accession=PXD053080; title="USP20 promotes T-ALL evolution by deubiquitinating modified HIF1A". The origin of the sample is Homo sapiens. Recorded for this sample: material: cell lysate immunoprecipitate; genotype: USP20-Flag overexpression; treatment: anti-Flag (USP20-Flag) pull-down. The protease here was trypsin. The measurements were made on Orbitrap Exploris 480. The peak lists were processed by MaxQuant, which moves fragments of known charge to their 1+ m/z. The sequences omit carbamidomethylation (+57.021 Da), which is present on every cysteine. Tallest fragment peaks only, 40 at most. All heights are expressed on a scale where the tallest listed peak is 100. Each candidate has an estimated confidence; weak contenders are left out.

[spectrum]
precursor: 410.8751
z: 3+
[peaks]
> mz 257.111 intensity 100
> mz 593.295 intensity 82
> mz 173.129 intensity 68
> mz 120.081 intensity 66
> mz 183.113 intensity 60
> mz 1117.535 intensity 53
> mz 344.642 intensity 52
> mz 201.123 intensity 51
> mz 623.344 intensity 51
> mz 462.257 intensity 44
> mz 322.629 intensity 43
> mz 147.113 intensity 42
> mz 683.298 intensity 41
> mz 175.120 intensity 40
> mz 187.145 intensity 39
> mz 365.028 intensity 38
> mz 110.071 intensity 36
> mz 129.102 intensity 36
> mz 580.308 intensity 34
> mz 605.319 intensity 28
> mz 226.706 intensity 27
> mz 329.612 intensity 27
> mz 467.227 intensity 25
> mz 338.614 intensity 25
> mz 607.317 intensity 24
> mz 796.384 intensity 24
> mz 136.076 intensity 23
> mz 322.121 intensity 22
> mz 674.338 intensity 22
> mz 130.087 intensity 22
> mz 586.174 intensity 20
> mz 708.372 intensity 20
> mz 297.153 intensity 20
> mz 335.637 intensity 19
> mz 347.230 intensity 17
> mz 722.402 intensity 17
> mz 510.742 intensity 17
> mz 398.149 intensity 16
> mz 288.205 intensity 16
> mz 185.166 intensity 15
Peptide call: LPSHLSEYER, 99%
Chemical formula: C54H83N15O18; Monoisotopic mass: 1229.6041 Da; Error: -0.5 ppm; Cleavages seen: 6 of 9; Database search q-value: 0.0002; Protein: Cell cycle checkpoint protein RAD17 (RAD17, O75943); Position in protein: 419-428; Species: Homo sapiens; Neutral mass: 1229.603 Da; Residues whose order the peaks leave open: S3-H4, S6-E7, Y8-E9
Identified fragments: 110.07 is immonium H, 136.08 is immonium Y, 175.12 is y1, 467.23 is y3, 510.74 is y8²⁺, 683.30 is y5, 796.38 is y6, 1117.54 is y9